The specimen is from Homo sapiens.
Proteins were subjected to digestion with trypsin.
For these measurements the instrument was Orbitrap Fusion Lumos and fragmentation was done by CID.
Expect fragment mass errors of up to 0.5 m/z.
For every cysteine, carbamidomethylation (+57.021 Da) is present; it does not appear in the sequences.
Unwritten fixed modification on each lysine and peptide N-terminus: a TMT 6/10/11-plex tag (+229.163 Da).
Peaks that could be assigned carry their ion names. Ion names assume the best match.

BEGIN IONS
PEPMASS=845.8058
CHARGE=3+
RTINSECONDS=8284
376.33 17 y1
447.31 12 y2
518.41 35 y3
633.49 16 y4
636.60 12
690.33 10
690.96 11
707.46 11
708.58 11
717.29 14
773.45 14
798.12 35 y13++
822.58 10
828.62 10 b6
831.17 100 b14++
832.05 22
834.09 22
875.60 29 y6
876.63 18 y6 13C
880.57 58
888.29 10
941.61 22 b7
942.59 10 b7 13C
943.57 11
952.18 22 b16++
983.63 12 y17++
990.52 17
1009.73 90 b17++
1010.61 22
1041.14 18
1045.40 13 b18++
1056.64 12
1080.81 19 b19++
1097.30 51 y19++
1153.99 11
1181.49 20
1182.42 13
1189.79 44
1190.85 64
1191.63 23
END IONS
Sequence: ILNNSGLPITSAIDLEDAAK and a sodium ion in place of a proton (+21.982 Da), position not fixed by the fragments
Est. probability: 0.40
Close rivals: something else (prob. 0.60)
Observed mass: 2534.396 Da